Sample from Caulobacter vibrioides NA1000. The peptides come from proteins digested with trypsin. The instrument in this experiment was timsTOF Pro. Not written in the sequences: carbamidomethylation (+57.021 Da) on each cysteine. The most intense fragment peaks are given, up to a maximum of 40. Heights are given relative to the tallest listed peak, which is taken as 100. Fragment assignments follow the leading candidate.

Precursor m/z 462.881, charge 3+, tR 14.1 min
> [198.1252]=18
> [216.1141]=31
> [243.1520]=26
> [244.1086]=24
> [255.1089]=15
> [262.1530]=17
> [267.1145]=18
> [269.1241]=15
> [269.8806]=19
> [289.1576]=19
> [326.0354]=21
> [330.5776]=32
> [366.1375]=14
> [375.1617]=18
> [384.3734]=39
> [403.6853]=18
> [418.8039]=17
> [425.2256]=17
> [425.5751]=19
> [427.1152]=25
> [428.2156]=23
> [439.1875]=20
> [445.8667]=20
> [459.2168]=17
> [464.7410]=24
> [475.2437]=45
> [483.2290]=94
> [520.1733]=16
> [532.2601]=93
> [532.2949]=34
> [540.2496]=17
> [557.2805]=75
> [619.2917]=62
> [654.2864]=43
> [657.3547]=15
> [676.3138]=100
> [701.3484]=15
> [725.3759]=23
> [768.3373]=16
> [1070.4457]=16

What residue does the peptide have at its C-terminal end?
Residue: arginine (R).

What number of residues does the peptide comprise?
Length: 14 residues.

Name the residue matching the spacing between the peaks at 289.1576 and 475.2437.
The residue mass of tryptophan (W) is 186.0793, which matches the gap of 186.0861.

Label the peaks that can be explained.
internal GW-CO (216.1141), a3 (243.1520), internal GW (244.1086), y2 (289.1576), y3 (475.2437), b5 (483.2290), y4 (532.2601), b6 (540.2496), y5 (619.2917), b7 (654.2864), y6 (676.3138), b9 (768.3373)

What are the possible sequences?
1. GGRPDGNGGSGWNR (99%)

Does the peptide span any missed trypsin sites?
Zero missed sites.

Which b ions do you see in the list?
b5, b6, b7 and b9.

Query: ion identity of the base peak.
m/z 676.3138 = y6; the last 6 residues (GSGWNR), charge 1+.

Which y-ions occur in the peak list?
y2, y3, y4, y5 and y6.